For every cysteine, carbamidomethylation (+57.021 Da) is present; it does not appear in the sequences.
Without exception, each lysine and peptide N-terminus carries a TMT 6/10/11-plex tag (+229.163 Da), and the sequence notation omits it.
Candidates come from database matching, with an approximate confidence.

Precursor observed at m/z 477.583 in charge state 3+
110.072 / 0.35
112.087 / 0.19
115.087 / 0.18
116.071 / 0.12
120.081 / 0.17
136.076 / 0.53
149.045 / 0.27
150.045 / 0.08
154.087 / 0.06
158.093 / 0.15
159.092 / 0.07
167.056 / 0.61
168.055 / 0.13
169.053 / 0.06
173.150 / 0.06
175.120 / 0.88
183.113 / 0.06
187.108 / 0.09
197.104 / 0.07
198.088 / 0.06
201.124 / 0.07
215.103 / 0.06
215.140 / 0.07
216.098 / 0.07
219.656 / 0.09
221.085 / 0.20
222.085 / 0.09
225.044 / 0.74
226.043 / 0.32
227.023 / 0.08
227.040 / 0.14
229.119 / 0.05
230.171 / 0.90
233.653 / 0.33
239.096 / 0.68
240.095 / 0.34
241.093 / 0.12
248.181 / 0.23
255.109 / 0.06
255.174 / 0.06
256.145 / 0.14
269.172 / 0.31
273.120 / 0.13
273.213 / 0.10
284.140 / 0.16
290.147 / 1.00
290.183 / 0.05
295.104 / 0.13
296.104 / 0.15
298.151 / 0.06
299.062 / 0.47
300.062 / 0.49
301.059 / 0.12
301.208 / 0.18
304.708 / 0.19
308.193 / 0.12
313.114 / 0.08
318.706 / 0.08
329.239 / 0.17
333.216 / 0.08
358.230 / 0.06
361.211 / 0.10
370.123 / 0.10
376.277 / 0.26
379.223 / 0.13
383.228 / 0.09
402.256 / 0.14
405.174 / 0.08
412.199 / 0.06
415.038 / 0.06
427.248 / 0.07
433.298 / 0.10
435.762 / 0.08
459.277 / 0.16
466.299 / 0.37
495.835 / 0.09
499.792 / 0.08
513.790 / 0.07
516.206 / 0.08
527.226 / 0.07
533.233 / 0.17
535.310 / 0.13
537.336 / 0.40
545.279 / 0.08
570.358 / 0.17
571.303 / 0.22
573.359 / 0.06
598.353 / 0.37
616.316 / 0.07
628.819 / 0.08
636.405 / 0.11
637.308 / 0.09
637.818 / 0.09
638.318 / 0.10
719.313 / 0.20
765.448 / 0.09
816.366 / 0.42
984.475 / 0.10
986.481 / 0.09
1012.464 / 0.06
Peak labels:
| m/z | ion |
|---|---|
| 175.120 | y1 |
| 290.147 | y2 |
| 405.174 | y3 |
| 533.233 | y4 |
| 719.313 | y5 |
| 816.366 | y6 |
| 301.208 | b1 |
| 402.256 | b2 |
| 459.277 | b3 |
| 308.193 | b4++ |
| 513.790 | b7++ |
| 571.303 | b8++ |
| 628.819 | b9++ |
| 158.093 | y1-NH3 |
| 273.120 | y2-NH3 |
| 516.206 | y4-NH3 |
| 1012.464 | y8-NH3 |
| 598.353 | b4-NH3 |
| 273.213 | a1 |
| 412.199 | internal-PWQ |
| 527.226 | internal-PWQD |
| 112.087 | imm R-NH3 |
| 159.092 | imm W |
| 230.171 | intact tag |
Ranking:
#1 ATGRPWQDN[Deamidated]R (confidence 99%)
Modifications: deamidation on N9 | Molecular formula: C58[13C]4H96N19[15N]O19 | Bonds covered: 9 of 9 | Species: Mus musculus

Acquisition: The sample was taken from Mus musculus. Experimental condition: strain: C57BL/6J; material: pancreatic islets.